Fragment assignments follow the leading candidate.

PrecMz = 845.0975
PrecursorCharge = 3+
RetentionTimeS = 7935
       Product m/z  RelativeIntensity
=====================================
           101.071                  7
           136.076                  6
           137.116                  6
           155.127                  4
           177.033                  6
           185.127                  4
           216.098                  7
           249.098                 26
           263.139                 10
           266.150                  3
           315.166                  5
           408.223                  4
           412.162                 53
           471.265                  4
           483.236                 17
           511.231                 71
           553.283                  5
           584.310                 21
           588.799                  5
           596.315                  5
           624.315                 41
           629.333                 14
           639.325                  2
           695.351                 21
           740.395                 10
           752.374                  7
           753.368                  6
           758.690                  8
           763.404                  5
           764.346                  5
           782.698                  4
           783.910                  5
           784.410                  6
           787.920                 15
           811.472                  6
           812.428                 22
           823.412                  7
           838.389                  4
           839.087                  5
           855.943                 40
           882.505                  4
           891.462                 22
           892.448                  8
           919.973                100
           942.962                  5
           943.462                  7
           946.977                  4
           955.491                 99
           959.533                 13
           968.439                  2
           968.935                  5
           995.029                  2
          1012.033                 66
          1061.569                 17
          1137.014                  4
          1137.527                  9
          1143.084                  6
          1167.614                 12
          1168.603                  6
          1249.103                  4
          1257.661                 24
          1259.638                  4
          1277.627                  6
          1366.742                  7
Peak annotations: 919.973 = y19(2+), 955.491 = y20(2+), 511.231 = b4, 1012.033 = y21(2+), 412.162 = b3, 624.315 = b5, 855.943 = y17(2+), 249.098 = b2, 891.462 = y18(2+), 812.428 = y16(2+), 695.351 = b6, 483.236 = a4, 1061.569 = y22(2+), 263.139 = int YV, 740.395 = y14(2+), 752.374 = b7, 823.412 = b8, 216.098 = int GAS, 101.071 = imm(Q), 784.410 = y15(2+)+i, 136.076 = imm(Y), 783.910 = y15(2+), 946.977 = y20-NH3(2+), 185.127 = int LA, 266.150 = y5(2+)
Possible sequences:
#1 (-17.03)-QHYVLAGASGSPGEEVAIRPSTAPR, 90%
Modified residues: cyclisation to pyroglutamate on the N-terminus
Elemental formula: C110H173N33O36
Error: -0.6 ppm
Explained intensity: 72%
Backbone bonds with an ion: 11 of 24
Protein's organism: Homo sapiens
Observed mass: 2532.271 Da

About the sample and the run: organism=Homo sapiens. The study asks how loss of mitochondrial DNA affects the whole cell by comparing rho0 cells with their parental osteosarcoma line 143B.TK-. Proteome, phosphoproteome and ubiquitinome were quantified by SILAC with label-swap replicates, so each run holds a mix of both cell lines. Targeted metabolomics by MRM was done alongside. Recorded for this sample: material: cells; strain: 143B.TK- and its rho0 derivative (mixed); method: SILAC labelling, Q Exactive; silac mix: rho0 cells versus parental 143B.TK- cells. Digestion protease: trypsin. Fragmentation was done with HCD.